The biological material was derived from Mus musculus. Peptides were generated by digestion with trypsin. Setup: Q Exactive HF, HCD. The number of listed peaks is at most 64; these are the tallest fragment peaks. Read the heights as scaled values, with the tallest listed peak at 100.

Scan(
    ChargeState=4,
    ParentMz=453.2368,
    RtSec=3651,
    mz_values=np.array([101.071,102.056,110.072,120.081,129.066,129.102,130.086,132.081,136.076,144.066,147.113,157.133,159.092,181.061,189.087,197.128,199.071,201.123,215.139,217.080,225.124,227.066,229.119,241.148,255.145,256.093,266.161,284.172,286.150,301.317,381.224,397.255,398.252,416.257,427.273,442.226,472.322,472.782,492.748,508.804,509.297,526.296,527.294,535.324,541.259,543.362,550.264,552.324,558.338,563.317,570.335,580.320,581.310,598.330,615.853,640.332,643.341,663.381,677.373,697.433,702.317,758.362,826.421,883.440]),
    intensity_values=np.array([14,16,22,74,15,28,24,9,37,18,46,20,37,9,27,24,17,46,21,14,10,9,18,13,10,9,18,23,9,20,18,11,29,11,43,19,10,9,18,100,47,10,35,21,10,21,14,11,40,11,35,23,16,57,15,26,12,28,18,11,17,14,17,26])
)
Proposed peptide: Q[Deamidated]RLQALDTGWNELHK (likely, 70%) / QRLQ[Deamidated]ALDTGWNELHK (unlikely, 15%)
The doubt is over which residue is modified.
Protein's organism: Mus musculus
Ion assignments (first sequence):
598.330 b5
147.113 y1
159.092 imm W
527.294 b4
570.335 a5
398.252 internal RLQ
129.102 y1-H2O
640.332 y5
883.440 y7
130.086 y1-NH3
284.172 y2
580.320 b5-H2O
110.072 imm H
442.226 y7++
266.161 y2-H2O
492.748 y8++
381.224 b3-H2O
826.421 y6
102.056 a1
581.310 b5-NH3
550.264 y9++
101.071 imm Q
397.255 y3
541.259 y9-H2O++
526.296 y4
255.145 b4-H2O++
286.150 b2